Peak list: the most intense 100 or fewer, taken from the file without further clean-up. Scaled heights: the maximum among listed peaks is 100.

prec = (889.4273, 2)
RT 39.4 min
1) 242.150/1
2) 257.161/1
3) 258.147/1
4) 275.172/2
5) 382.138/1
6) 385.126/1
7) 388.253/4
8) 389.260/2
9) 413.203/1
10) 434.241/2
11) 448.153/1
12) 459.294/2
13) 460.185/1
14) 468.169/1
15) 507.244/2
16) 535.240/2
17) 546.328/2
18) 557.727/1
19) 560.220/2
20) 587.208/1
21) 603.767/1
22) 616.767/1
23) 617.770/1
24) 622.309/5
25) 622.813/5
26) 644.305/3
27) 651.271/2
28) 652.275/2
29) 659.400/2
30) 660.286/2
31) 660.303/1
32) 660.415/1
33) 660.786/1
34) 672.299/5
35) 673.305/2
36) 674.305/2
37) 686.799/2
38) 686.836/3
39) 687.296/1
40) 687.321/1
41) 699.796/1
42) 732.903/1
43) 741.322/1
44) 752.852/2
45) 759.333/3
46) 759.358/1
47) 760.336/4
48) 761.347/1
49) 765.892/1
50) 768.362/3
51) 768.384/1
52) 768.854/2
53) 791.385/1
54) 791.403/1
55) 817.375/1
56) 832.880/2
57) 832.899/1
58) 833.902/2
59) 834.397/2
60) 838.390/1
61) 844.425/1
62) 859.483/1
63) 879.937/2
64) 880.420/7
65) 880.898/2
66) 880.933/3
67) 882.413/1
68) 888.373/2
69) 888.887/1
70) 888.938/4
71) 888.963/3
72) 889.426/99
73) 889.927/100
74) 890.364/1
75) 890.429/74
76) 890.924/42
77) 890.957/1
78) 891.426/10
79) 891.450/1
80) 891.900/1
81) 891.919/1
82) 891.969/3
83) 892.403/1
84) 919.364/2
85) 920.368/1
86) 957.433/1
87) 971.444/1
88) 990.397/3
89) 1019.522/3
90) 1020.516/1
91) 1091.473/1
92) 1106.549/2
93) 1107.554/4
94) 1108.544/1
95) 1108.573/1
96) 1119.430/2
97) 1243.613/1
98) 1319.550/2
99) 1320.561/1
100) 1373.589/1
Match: LEYEHSC(+57.02)AELSALQK 0.99
PTMs: carbamidomethylation on C7; Elemental formula: C76H120N20O27S; Theoretical neutral mass: 1776.8352 Da; Mass error: +2.7 ppm; Explained intensity: 83%; Bond coverage: 13 of 14; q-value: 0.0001; Measured neutral mass: 1776.840 Da; Order not shown by the fragments: Q14-K15
Fragment annotation:
m/z 242.150: internal LQ
m/z 257.161: y2-H2O
m/z 258.147: y2-NH3
m/z 275.172: y2
m/z 388.253: y3
m/z 389.260: y3 isotope
m/z 448.153: internal SC(+57.02)AE
m/z 459.294: y4
m/z 460.185: b7²⁺
m/z 507.244: a4
m/z 535.240: b4
m/z 546.328: y5
m/z 560.220: b9²⁺
m/z 616.767: b10²⁺
m/z 622.309: y11²⁺
m/z 622.813: y11²⁺ isotope
m/z 644.305: a5
m/z 651.271: b11-H2O²⁺
m/z 659.400: y6
m/z 660.286: b11²⁺
m/z 660.786: b11²⁺ isotope
m/z 672.299: b5
m/z 673.305: b5 isotope
m/z 686.799: b12-H2O²⁺
m/z 686.836: y12²⁺
m/z 687.296: b12-H2O²⁺ isotope
m/z 741.322: b6-H2O
m/z 759.333: b6
m/z 759.358: y13-H2O²⁺
m/z 768.362: y13²⁺
m/z 832.880: y14²⁺
m/z 859.483: y8
m/z 880.420: prec-H2O²⁺
m/z 880.898: prec-NH3²⁺
m/z 889.426: prec²⁺
m/z 889.927: prec²⁺ isotope
m/z 890.429: prec²⁺ 2nd isotope
m/z 890.924: prec²⁺ 3rd isotope
m/z 919.364: b7
m/z 920.368: b7 isotope
m/z 990.397: b8
m/z 1019.522: y9
m/z 1020.516: y9 isotope
m/z 1106.549: y10
m/z 1119.430: b9
m/z 1243.613: y11
m/z 1319.550: b11
m/z 1320.561: b11 isotope

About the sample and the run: The sample was prepared from Adineta vaga. The sample: material: whole animal soluble protein extract. The enzyme used for digestion was trypsin. Mass spectrometer: timsTOF Pro.